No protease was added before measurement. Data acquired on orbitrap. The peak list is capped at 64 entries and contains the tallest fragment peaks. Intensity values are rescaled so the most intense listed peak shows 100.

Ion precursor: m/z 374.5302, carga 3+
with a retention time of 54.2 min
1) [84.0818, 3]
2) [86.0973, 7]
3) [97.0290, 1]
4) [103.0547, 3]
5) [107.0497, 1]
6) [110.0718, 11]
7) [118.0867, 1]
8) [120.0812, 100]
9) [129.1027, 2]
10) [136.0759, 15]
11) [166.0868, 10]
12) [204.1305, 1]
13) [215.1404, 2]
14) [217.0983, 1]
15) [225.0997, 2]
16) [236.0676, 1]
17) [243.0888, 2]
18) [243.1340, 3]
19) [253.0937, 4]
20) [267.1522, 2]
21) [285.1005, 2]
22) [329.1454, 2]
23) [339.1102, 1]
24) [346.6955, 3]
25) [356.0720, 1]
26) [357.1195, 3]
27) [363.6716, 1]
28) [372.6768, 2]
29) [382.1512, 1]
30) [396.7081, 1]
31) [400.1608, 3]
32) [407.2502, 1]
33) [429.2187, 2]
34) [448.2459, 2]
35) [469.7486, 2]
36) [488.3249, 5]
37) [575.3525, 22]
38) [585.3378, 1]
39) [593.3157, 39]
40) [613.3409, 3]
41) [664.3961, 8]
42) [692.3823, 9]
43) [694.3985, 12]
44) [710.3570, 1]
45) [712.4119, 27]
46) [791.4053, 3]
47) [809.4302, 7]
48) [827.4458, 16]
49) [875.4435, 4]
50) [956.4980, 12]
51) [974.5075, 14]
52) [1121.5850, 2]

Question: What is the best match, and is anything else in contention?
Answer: RLHADVYTF [0.98]

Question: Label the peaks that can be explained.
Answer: 120.0812 = imm(F); 593.3157 = b5; 136.0759 = imm(Y); 956.4980 = b8; 110.0718 = imm(H); 166.0868 = y1; 692.3823 = b6; 86.0973 = imm(L/I); 346.6955 = b6++; 469.7486 = b8-H2O++; 407.2502 = b3; 204.1305 = b3++

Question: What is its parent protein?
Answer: Small ribosomal subunit protein mS39 (PTCD3, Q96EY7), residues 286 to 294.

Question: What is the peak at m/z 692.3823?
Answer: Peak m/z 692.3823 -> b6: the first 6 residues (RLHADV), charge 1+.